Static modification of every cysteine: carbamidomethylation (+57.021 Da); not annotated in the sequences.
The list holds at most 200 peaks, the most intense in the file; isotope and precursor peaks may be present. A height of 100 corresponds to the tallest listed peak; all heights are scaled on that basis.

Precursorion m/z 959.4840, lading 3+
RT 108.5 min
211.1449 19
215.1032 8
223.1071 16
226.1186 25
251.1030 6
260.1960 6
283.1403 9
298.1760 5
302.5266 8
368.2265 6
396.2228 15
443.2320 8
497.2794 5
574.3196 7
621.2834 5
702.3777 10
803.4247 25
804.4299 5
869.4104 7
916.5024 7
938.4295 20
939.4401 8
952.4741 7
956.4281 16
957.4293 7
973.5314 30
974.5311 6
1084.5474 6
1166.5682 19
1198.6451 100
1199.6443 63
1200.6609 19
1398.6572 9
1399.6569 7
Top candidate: DVYKDTFSPLYSYVPQGLTGANEALK (prob. 0.90)
Theoretical neutral mass: 2875.4280 Da
Matched intensity: 91%
Bonds covered: 12 of 25
Order not shown by the fragments: D1-V2, Y3-D5, T6-F7, P9-L10, Y11-V14, P15-Q16, G20-A21, N22-A24, L25-K26
Assignments:
- y12, 1198.6451
- y12 iso1, 1199.6443
- y10, 973.5314
- int(PQ), 226.1186
- y8, 803.4247
- b8-18, 938.4295
- int(PL), 211.1449
- b10, 1166.5682
- int(YS-28), 223.1071
- b8, 956.4281
- int(PQGL), 396.2228
- y7, 702.3777
- int(PQG), 283.1403
- b12-18, 1398.6572
- b2, 215.1032
- b8-18 iso1, 939.4401
- b7, 869.4104
- y5, 574.3196
- b16^2, 952.4741
- b8 iso1, 957.4293
- y9, 916.5024
- b12-18 iso1, 1399.6569
- y10 iso1, 974.5311
- y2, 260.1960
- int(YS), 251.1030
- y11-17, 1084.5474
- y8 iso1, 804.4299
- b5, 621.2834
- int(SPL), 298.1760

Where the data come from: Organism of origin: Microbacterium sp. LEw-1055. Cleaved with trypsin. MS instrument: Q Exactive HF.